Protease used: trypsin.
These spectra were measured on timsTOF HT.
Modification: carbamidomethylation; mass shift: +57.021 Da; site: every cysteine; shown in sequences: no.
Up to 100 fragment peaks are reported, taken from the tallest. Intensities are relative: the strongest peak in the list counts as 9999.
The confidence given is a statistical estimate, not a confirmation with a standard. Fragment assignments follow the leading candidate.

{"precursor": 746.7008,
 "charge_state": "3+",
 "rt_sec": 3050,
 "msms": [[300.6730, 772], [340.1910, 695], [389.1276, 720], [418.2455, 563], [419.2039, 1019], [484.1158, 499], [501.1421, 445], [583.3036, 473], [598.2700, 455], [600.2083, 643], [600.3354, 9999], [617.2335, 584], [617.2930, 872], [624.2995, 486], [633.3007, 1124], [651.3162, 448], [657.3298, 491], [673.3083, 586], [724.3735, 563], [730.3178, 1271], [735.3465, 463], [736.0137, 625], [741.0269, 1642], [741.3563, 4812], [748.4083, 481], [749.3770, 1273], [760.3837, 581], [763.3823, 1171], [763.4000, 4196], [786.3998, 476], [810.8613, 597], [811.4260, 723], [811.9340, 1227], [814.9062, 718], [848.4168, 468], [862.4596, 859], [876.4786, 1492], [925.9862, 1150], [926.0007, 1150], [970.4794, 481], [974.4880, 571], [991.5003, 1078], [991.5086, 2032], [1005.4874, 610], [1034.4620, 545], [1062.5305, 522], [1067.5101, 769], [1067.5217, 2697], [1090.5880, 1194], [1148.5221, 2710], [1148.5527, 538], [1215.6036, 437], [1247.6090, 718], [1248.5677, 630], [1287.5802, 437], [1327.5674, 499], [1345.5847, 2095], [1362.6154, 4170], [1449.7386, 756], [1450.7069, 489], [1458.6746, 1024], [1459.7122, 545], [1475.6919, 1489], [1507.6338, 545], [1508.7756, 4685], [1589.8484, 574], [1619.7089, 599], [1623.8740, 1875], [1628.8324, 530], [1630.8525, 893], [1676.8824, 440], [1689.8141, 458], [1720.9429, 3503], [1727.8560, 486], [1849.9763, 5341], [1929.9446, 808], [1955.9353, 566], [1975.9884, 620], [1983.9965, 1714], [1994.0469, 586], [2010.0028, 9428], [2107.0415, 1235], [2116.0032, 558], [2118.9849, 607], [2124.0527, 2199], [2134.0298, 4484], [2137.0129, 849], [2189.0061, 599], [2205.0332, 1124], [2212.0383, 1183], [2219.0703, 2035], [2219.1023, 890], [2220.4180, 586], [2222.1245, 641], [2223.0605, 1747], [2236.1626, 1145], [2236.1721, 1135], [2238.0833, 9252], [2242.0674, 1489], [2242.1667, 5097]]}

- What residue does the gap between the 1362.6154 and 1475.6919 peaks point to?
  Measured gap 113.0765 versus residue mass 113.0841: a match to leucine or isoleucine (L/I).

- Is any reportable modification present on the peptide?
  None to report.

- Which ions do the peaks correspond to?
  y5+ = 600.3354, y16+ = 2010.0028, prec+ = 2238.0833, y15+ = 1849.9763, y12+ = 1508.7756, y6+ = 763.4000, b11+ = 1362.6154, y14+ = 1720.9429, b9+ = 1148.5221, y17+ = 2124.0527, b11-NH3+ = 1345.5847, y8+ = 991.5086, prec-NH3+++ = 741.0269, y7+ = 876.4786, b12+ = 1475.6919, b6+ = 730.3178, y17-NH3+ = 2107.0415, y13++ isotope = 811.9340, y9+ = 1090.5880, b12-NH3+ = 1458.6746, RFD internal = 419.2039, y5++ = 300.6730, y13++ = 811.4260, b3+ = 389.1276, b5-NH3+ = 600.2083, y16++ = 1005.4874, b13-H2O++ = 810.8613, b11-NH3++ = 673.3083, b5+ = 617.2335, y8-NH3+ = 974.4880, y17++ = 1062.5305, b10++ = 624.2995, y5-NH3+ = 583.3036, b4-NH3+ = 501.1421

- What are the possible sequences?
  NNCEVIRFDVDLYPLENK (prob. 99%)